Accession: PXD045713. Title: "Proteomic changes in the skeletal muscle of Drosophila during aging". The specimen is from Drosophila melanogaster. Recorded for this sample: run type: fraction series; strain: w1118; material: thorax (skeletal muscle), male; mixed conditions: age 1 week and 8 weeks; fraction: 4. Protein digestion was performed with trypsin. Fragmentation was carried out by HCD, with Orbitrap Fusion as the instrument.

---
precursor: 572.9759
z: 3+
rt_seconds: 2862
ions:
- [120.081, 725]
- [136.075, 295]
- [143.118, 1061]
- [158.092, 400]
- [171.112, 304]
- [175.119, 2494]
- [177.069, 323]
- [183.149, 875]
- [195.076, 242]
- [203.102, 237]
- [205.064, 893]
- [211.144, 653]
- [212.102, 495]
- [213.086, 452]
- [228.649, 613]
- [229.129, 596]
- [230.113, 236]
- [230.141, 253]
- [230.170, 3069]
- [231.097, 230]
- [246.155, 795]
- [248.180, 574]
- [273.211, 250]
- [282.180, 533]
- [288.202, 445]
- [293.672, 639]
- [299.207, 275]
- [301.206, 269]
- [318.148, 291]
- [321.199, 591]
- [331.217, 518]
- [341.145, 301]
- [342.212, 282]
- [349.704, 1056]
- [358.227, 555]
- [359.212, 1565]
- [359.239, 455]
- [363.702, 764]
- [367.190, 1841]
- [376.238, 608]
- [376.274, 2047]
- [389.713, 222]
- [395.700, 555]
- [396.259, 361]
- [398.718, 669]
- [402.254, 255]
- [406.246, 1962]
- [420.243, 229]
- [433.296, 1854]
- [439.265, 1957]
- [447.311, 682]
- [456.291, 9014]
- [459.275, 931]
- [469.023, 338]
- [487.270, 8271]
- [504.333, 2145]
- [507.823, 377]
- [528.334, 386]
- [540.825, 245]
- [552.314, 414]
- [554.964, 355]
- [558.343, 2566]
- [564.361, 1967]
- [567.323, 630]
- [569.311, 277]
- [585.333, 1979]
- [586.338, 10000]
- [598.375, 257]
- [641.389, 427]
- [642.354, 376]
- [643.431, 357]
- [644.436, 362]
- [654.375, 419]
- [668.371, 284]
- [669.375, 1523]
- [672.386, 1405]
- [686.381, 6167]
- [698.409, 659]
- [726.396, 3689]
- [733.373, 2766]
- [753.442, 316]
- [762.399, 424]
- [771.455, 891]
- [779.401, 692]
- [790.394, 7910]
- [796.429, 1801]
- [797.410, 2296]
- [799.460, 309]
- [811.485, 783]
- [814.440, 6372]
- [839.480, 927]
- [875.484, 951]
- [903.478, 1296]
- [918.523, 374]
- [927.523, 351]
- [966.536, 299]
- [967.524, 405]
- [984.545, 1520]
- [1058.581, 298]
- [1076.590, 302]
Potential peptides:
#1 [TMT6plex]-EQVM[Oxidation]GLQTEPLAR (99%)
PTMs: a TMT 6/10/11-plex tag on the N-terminus and oxidation on M4; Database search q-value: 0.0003; Organism: Drosophila melanogaster; Measured neutral mass: 1715.906 Da
Peaks accounted for:
175.12 y1
246.16 y2
359.24 y3
456.29 y4
228.65 y4^2
585.33 y5
686.38 y6
814.44 y7
927.52 y8
984.55 y9
359.21 b1
487.27 b2
586.34 b3
733.37 b4
790.39 b5
903.48 b6
158.09 y1-NH3
229.13 y2-NH3
342.21 y3-NH3
439.27 y4-NH3
567.32 y5-H2O
668.37 y6-H2O
796.43 y7-H2O
797.41 y7-NH3
398.72 y7-H2O^2
966.54 y9-H2O
967.52 y9-NH3
569.31 b3-NH3
669.38 b4-CH4SO
726.40 b5-CH4SO
839.48 b6-CH4SO
331.22 a1
459.28 a2
558.34 a3
762.40 a5
875.48 a6
143.12 internal GL-CO
171.11 internal GL
177.07 internal M[Oxidation]G-CO
183.15 internal PL-CO
203.10 internal TE-CO
205.06 internal M[Oxidation]G
211.14 internal PL
212.10 internal QT-H2O
213.09 internal TE-H2O
230.11 internal QT
231.10 internal TE
282.18 internal PLA
318.15 internal M[Oxidation]GL
230.17 tag ion